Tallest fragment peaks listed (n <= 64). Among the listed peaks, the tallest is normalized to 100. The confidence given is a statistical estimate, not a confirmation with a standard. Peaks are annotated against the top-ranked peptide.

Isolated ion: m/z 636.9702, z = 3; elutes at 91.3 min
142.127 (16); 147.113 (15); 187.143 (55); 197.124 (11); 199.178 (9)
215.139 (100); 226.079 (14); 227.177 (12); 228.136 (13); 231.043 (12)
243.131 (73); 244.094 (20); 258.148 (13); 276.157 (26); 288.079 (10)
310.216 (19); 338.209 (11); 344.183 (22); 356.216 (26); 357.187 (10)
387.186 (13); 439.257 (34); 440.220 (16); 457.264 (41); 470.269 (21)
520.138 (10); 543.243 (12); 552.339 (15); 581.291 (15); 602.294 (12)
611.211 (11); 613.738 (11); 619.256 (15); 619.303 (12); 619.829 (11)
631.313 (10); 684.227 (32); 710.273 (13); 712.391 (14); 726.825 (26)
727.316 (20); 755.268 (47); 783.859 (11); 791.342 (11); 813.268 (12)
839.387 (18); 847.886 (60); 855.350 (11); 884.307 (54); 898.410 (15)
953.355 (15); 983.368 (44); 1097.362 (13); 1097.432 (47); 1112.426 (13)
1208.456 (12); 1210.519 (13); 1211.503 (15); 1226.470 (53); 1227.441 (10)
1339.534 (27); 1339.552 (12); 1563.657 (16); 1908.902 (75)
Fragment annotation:
  147.113 y1
  276.157 y2
  813.268 y4
  884.307 y5
  983.368 y6
  1112.426 y7
  1226.470 y8
  613.738 y8^2
  1339.552 y9
  726.825 y10^2
  791.342 y11^2
  847.886 y12^2
  898.410 y13^2
  215.139 b2
  457.264 b4
  258.148 y2-H2O
  387.186 y3-H2O
  1208.456 y8-H2O
  1563.657 y11-H2O
  839.387 y12-NH3^2
  310.216 b3-H2O
  439.257 b4-H2O
  552.339 b5-H2O
  187.143 a2
  1908.902 parent
  227.177 internal LI
  228.136 internal IN
  244.094 internal NE
  338.209 internal IEL-H2O
  344.183 internal TIE
  356.216 internal IEL
Top hit: LTIELINEVAC(+305.07)EEK, probability 85%
Modifications: glutathionylation on C11 | Theoretical neutral mass: 1907.8856 Da | Precursor error: +1.6 ppm | Backbone bonds with an ion: 12 of 13 | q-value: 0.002 | Precursor neutral mass: 1907.889 Da | Residues whose order the peaks leave open: C11-E12

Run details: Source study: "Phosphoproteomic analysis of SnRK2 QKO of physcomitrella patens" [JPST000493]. Recorded for this sample: organism: Physcomitrella patens. The sample was digested using trypsin. Instrument used: TripleTOF 5600.